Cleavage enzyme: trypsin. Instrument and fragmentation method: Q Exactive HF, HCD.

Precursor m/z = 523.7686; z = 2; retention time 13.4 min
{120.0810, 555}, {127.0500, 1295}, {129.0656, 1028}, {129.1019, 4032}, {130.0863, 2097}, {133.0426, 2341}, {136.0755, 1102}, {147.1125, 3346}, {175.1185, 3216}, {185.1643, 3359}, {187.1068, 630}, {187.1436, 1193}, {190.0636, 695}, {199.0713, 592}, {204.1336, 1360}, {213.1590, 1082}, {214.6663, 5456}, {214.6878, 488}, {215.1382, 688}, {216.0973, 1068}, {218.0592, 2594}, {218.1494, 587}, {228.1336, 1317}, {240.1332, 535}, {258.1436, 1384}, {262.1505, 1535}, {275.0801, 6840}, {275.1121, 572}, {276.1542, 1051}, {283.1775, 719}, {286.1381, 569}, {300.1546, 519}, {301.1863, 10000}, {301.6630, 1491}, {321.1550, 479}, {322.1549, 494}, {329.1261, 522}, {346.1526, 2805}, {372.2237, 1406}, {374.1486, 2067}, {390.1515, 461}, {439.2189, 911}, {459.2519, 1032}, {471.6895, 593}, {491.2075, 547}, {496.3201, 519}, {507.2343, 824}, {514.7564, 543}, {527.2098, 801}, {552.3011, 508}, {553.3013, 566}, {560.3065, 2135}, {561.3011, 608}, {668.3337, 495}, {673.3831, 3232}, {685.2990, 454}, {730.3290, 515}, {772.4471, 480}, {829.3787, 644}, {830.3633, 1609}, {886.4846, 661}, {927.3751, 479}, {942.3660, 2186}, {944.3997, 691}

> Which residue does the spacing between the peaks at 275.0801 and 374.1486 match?
Delta = 99.0685; match: valine (V) (residue mass 99.0684).

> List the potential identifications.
{"C(+57.02)GGVITSAPGK": 0.99}

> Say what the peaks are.
ion	m/z
y3	301.1863
b3	275.0801
y1-H2O	129.1019
VI-CO internal	185.1643
y1	147.1125
y7	673.3831
a4	346.1526
b2	218.0592
a1	133.0426
y6	560.3065
y1-NH3	130.0863
b4	374.1486
y4	372.2237
y2	204.1336
IT-CO internal	187.1436
VI internal	213.1590
y5	459.2519
y3-H2O	283.1775
a2	190.0636
IT internal	215.1382
y2-NH3	187.1068
prec-H2O^2	514.7564
y8	772.4471

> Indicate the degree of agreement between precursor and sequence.
m/z calculated: 523.7686. Resulting error: 0.0 ppm.

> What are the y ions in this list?
y1, y2, y3, y4, y5, y6, y7 and y8.

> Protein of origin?
Putative DMBT1-like protein (Cdcp3, Q8BZE1), residues 272 to 282.

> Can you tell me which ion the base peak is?
The ion at m/z 301.1863 is y3, corresponding to the last 3 residues (PGK), charge 1+.